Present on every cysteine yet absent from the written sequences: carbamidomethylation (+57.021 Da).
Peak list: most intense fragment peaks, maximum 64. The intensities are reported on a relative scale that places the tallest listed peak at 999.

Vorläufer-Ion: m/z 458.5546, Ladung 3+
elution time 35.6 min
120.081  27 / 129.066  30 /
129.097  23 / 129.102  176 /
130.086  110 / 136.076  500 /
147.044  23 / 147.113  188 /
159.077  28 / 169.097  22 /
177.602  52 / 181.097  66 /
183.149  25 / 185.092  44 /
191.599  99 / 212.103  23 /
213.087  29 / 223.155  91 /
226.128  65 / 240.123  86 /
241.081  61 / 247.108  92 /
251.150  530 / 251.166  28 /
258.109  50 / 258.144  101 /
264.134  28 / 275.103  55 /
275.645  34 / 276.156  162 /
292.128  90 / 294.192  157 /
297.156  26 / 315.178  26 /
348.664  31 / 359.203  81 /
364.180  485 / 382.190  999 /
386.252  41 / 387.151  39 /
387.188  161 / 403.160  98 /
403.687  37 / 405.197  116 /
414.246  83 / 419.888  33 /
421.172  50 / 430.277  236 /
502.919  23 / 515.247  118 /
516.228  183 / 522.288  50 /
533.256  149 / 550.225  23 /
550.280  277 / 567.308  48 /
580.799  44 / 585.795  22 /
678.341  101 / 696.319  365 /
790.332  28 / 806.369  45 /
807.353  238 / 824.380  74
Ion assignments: y1 = 147.113, y2 = 276.156, y3 = 405.197, y4 = 533.256, y5 = 696.319, y5^2+ = 348.664, y6 = 824.380, b2 = 251.150, b3 = 382.190, b3^2+ = 191.599, b4^2+ = 240.123, b5 = 550.280, b5^2+ = 275.645, b6 = 678.341, y1-18 = 129.102, y1-17 = 130.086, y2-18 = 258.144, y3-18 = 387.188, y4-18 = 515.247, y4-17 = 516.228, y6-18 = 806.369, y6-17 = 807.353, y6-18^2+ = 403.687, b3-18 = 364.180, a2 = 223.155, a5 = 522.288, int(PA) = 169.097, int(QE) = 258.109, int(QY-28) = 264.134, int(QY) = 292.128, int(PAQ) = 297.156, int(QEE) = 387.151, int(YQE-18) = 403.160, int(YQE) = 421.172, immonium Y = 136.076
Possible sequences:
1. HLMPAQYQEEK | 99%
Monoisotopic mass: 1372.6445 Da; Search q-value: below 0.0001; Taxon: Trichoplusia ni; Order not fixed by the main ion series: H1-L2

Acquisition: Sample organism: Trichoplusia ni. Recorded for this sample: strain: High Five cells; material: purified recombinant human UBR4/KCMF1/CALM1 complex with copurified insect proteins; extract: HisTrap affinity and size-exclusion purification. Proteolytic enzyme: trypsin. Peptides were fragmented with HCD and the spectra were recorded on Orbitrap Exploris 480.